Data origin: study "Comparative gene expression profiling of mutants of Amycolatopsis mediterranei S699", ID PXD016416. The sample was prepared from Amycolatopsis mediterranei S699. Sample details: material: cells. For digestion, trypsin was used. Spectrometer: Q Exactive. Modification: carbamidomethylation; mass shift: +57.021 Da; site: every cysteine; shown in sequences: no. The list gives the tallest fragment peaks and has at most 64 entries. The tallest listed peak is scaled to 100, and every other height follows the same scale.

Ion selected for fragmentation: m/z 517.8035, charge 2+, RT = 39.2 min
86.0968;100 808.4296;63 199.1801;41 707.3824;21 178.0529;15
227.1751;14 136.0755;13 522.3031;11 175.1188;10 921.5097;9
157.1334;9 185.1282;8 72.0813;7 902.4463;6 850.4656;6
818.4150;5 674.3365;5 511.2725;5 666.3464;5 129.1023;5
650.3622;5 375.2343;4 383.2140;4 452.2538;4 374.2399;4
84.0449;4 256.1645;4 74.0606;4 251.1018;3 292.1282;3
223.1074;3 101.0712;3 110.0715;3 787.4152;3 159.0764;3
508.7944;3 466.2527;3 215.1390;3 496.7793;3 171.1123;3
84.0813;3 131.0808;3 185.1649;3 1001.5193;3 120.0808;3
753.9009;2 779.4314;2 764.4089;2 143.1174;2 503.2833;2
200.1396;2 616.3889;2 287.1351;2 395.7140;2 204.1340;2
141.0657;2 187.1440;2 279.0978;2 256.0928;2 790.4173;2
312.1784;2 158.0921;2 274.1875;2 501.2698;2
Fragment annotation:
  175.1188 y1 +R
  274.1875 y2 +V
  375.2343 y3 +T
  522.3031 y4 +F
  650.3622 y5 +Q
  707.3824 y6 +G
  808.4296 y7 +T
  921.5097 y8 +L
  227.1751 b2 +LL
  158.0921 y1-NH3
  790.4173 y7-H2O
  395.7140 y7-H2O^2+
  452.2538 y8-H2O^2+
  199.1801 a2
  508.7944 precursor-H2O^2+
  131.0808 int TG-CO
  141.0657 int TG-H2O
  159.0764 int TG
  187.1440 int LT-CO
  215.1390 int LT
  287.1351 int TGQ
  72.0813 immonium V
  74.0606 immonium T
  84.0449 immonium Q-NH3
  86.0968 immonium L/I
  101.0712 immonium Q
  120.0808 immonium F
Assignment: LLTGQFTVR (very high, 99%)
Molecular formula: C47H79N13O13 | Monoisotopic mass: 1033.5920 Da | Precursor mass error: +0.4 ppm | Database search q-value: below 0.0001 | Observed mass: 1033.592 Da
Another precursor seems to contribute: LGTDYVDLYQAHR [z=3] - b2 171.1123, y2 312.1784, y3 383.2140, y4 511.2725, y5 674.3365, y6 787.4152, y7 902.4463, y8 1001.5193